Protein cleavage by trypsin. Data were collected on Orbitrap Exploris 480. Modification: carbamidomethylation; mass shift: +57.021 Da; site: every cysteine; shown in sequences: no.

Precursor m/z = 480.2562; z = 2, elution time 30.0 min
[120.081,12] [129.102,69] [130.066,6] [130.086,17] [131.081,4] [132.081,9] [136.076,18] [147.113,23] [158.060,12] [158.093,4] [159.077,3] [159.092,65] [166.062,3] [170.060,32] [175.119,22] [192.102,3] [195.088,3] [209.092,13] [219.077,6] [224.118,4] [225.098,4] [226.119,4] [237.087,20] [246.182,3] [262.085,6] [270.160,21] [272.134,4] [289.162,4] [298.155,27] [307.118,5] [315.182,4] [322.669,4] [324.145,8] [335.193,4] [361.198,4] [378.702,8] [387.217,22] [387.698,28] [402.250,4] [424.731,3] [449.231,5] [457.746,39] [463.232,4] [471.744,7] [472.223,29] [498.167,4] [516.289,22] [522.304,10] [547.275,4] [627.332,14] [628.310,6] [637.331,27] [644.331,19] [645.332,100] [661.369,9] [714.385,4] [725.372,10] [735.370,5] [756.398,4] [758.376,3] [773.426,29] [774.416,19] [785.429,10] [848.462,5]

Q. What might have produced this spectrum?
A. WKENLNR, high

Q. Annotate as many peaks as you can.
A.
158.09 y1-NH3
159.09 imm W
175.12 y1
272.13 y2-NH3
289.16 y2
298.16 b2-NH3
315.18 b2
378.70 y6-NH3^2+
387.22 y6^2+
402.25 y3
471.74 parent-NH3^2+
516.29 y4
628.31 y5-NH3
645.33 y5
756.40 y6-NH3
773.43 y6

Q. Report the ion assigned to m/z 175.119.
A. The signal at m/z 175.119 is annotated y1: the last residue (R), charge 1+.

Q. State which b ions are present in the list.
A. b2.